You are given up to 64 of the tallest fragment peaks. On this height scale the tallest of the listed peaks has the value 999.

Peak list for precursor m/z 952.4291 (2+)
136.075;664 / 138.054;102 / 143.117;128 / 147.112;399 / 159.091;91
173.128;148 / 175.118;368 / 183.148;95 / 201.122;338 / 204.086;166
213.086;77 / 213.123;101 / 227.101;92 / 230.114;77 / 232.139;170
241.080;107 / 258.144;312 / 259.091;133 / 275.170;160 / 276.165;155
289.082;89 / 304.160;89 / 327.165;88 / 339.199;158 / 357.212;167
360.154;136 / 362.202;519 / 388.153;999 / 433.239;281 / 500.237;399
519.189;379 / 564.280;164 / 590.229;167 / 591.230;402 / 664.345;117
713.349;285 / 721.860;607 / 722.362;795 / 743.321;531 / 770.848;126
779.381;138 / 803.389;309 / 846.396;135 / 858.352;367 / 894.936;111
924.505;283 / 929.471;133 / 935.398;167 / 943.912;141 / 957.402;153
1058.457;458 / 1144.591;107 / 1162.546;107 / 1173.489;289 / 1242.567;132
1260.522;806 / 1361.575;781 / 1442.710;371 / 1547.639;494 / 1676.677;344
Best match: KVEWTSDTVDNEHMGR, very high
Theoretical neutral mass: 1902.8530 Da
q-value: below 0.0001
Neutral mass: 1902.844 Da
Marked peaks:
136.075;664 (?) / 138.054;102 (?) / 143.117;128 (?) / 147.112;399 (?) / 159.091;91 (immonium W)
173.128;148 (?) / 175.118;368 (y1+) / 183.148;95 (?) / 201.122;338 (?) / 204.086;166 (?)
213.086;77 (?) / 213.123;101 (?) / 227.101;92 (?) / 230.114;77 (?) / 232.139;170 (y2+)
241.080;107 (?) / 258.144;312 (?) / 259.091;133 (?) / 275.170;160 (?) / 276.165;155 (?)
289.082;89 (?) / 304.160;89 (?) / 327.165;88 (?) / 339.199;158 (b3-H2O+) / 357.212;167 (b3+)
360.154;136 (?) / 362.202;519 (?) / 388.153;999 (?) / 433.239;281 (?) / 500.237;399 (y4+)
519.189;379 (?) / 564.280;164 (?) / 590.229;167 (?) / 591.230;402 (?) / 664.345;117 (?)
713.349;285 (b6-H2O+) / 721.860;607 (?) / 722.362;795 (?) / 743.321;531 (y6+) / 770.848;126 (?)
779.381;138 (?) / 803.389;309 (?) / 846.396;135 (b7+) / 858.352;367 (y7+) / 894.936;111 (?)
924.505;283 (?) / 929.471;133 (?) / 935.398;167 (?) / 943.912;141 (prec-NH3++) / 957.402;153 (y8+)
1058.457;458 (y9+) / 1144.591;107 (?) / 1162.546;107 (?) / 1173.489;289 (y10+) / 1242.567;132 (?)
1260.522;806 (y11+) / 1361.575;781 (y12+) / 1442.710;371 (?) / 1547.639;494 (y13+) / 1676.677;344 (y14+)

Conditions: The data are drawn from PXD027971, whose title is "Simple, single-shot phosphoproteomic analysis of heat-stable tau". Species in the dataset: Macaca mulatta and Rattus norvegicus. Heat-stable (boiled, high salt, beta-mercaptoethanol) brain lysate; DTT or TCEP reduction, iodoacetamide alkylation, trypsin digestion, C18 desalting; total or TiO2-enriched phosphopeptides; nanoAcquity C18 140 min gradient, Q Exactive Plus, top-20 DDA HCD. Conditions of this sample: material: dorsolateral prefrontal cortex; time: 25.3 years of age; age group: aged; extract: heat-stable fraction, total lysate (unenriched). Digestion was done with trypsin.